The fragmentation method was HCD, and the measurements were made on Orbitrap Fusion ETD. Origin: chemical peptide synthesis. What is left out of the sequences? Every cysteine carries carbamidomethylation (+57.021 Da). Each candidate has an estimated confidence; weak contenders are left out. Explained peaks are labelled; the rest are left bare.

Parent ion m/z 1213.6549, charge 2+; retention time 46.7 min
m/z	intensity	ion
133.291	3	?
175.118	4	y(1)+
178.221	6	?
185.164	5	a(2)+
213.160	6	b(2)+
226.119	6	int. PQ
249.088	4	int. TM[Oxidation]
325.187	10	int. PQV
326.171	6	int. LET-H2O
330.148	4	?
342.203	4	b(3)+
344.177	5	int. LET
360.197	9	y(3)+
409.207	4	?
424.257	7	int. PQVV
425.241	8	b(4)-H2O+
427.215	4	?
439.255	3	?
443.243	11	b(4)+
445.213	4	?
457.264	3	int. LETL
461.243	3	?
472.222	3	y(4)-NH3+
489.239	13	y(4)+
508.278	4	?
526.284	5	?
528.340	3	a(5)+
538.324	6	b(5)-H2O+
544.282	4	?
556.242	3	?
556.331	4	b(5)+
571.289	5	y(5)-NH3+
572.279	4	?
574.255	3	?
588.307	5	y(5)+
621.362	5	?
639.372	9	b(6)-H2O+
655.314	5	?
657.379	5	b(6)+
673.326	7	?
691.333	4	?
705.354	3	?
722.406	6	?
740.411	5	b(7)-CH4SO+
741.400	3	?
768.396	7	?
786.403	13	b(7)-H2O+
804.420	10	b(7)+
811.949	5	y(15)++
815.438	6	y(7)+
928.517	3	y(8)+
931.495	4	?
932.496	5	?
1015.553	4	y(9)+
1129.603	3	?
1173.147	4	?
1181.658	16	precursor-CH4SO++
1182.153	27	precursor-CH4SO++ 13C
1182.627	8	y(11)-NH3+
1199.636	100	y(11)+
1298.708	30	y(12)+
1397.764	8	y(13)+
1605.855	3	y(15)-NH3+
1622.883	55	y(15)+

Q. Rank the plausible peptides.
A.
* VLETLTM[Oxidation]PQVVPSSLNLVENAR (prob. 99%)